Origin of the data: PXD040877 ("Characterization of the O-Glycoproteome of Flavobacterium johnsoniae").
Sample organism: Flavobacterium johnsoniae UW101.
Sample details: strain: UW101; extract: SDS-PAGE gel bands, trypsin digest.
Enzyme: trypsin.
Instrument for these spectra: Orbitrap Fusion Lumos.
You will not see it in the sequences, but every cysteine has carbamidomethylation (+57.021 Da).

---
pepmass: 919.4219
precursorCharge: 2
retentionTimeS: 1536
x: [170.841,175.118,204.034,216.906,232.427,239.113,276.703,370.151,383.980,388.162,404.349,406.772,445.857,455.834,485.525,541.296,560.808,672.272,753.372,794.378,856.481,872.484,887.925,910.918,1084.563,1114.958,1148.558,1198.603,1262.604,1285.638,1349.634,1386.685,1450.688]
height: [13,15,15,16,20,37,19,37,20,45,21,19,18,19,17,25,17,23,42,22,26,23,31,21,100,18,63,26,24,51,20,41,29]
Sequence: SYHTSNPDM(ox)SALTLER
Confidence: probable, 90%
Close rivals: none found
Monoisotopic mass: 1836.8312 Da | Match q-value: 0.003 | Protein: PKD domain containing protein (Fjoh_0604, A5FMD4) | Position in protein: 520-535 | Taxon: Flavobacterium johnsoniae | Measured neutral mass: 1836.829 Da | Residues whose order the peaks leave open: S1-Y2, P7-E15
Marked peaks: {"175.118": "y(1)", "370.151": "b(3)-H2O", "388.162": "b(3)", "672.272": "b(6)-H2O", "794.378": "y(14)++", "872.484": "y(8)-CH4SO", "910.918": "precursor-NH3++", "1084.563": "y(10)-CH4SO", "1148.558": "y(10)", "1198.603": "y(11)-CH4SO", "1262.604": "y(11)", "1285.638": "y(12)-CH4SO", "1349.634": "y(12)", "1386.685": "y(13)-CH4SO", "1450.688": "y(13)"}